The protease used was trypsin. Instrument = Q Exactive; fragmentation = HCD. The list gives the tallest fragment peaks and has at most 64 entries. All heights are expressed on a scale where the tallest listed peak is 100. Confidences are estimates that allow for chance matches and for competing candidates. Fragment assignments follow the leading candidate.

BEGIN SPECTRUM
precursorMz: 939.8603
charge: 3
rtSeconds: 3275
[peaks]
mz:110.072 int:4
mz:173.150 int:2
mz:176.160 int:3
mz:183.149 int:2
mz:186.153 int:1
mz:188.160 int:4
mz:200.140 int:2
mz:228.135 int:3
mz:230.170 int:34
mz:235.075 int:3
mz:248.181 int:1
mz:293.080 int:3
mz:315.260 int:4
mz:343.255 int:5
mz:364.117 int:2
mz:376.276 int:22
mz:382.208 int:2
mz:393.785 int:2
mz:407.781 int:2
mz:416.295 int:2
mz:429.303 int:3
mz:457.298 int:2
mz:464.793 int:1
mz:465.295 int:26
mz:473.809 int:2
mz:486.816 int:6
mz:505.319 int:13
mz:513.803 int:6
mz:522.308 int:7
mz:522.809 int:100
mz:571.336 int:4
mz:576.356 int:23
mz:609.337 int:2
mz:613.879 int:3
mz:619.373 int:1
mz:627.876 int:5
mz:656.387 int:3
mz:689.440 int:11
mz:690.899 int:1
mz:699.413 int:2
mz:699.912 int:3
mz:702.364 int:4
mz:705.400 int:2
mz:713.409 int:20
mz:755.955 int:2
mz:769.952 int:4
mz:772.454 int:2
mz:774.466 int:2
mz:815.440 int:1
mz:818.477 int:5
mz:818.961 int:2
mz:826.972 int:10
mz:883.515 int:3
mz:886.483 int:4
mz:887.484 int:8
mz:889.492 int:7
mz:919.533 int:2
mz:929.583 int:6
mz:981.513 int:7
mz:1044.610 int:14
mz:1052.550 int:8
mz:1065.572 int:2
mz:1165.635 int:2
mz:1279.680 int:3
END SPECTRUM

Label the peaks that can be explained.
int. NI-CO: 200.140
int. NI: 228.135
whole tag: 230.170
int. AM(+31.99): 235.075
int. M(+31.99)E: 293.080
a1: 315.260
b1: 343.255
int. AM(+31.99)E: 364.117
y1: 376.276
int. PIGN: 382.208
b3++: 407.781
a2: 429.303
b2: 457.298
b4++: 465.295
y2: 505.319
b5-H2O++: 513.803
b5++: 522.809
b6++: 571.336
y3: 576.356
int. PIGNIN: 609.337
b7++: 627.876
b8++: 656.387
y4: 689.440
int. NK(+229.16)DD: 702.364
b9++: 713.409
b10++: 769.952
y5: 818.477
b11++: 826.972
b12++: 883.515
y14++: 887.484
b4: 929.583
y6: 981.513
b5: 1044.610
y7: 1052.550
y8: 1165.635
y9: 1279.680

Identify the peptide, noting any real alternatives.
{"(+229.16)-LNK(+229.16)DDPIGNINLAM(+31.99)EIAEK(+229.16)": 0.90}

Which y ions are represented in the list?
y1, y2, y3, y4, y5, y6, y7, y8, y9 and y14.